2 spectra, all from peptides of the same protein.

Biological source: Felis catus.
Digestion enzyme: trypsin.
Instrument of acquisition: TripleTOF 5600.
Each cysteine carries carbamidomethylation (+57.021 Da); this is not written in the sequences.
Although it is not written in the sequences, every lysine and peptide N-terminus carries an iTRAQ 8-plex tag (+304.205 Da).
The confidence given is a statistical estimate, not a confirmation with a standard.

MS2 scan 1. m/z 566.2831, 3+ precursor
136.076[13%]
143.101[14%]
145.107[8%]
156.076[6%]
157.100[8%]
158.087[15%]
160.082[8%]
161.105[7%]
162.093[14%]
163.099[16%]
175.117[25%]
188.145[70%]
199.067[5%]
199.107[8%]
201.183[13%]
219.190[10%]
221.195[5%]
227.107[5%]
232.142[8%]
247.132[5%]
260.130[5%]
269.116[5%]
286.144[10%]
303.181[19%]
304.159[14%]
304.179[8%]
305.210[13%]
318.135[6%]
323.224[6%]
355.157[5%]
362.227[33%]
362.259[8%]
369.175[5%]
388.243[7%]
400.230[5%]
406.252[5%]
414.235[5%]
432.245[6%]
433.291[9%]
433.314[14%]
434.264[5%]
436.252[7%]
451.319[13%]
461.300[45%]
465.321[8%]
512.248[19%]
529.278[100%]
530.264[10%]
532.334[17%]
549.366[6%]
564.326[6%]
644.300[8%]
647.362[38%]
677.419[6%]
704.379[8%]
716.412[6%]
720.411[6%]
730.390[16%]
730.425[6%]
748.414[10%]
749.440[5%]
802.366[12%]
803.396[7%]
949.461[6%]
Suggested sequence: GVADTFSADPEQR (very high, 99%)
Peak labels: 175.117 y1 | 303.181 y2 | 529.278 y4 | 644.300 y5 | 802.366 y7 | 461.300 b2 | 532.334 b3 | 647.362 b4 | 748.414 b5 | 512.248 y4-NH3 | 730.390 b5-H2O | 433.314 a2 | 355.157 int(PEQ) | 305.210 tag ion

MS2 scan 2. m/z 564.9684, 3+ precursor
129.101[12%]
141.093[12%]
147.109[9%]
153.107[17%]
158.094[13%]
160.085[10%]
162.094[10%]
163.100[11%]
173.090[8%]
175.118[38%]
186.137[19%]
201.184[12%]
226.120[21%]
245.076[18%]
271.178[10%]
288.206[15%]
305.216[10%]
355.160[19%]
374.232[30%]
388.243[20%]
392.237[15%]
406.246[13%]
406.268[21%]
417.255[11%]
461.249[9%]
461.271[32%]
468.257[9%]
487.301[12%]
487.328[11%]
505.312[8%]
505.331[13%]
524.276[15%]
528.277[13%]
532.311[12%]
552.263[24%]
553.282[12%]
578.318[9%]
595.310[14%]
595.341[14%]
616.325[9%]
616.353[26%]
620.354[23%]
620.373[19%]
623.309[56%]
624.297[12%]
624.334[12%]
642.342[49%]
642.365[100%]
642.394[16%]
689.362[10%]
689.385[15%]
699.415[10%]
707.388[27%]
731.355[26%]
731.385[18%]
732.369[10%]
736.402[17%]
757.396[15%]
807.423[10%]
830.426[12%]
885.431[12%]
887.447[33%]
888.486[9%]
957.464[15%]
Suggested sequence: TVDSVGVDEAQIR (very high, 99%)
Peak labels: 175.118 y1 | 288.206 y2 | 487.301 y4 | 616.353 y5 | 731.355 y6 | 830.426 y7 | 887.447 y8 | 406.268 b1 | 505.331 b2 | 620.354 b3 | 707.388 b4 | 158.094 y1-NH3 | 271.178 y2-NH3 | 528.277 y10-H2O++ | 689.385 b4-H2O

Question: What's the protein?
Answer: Ring finger protein 213 (RNF213, A0ABI7Z923).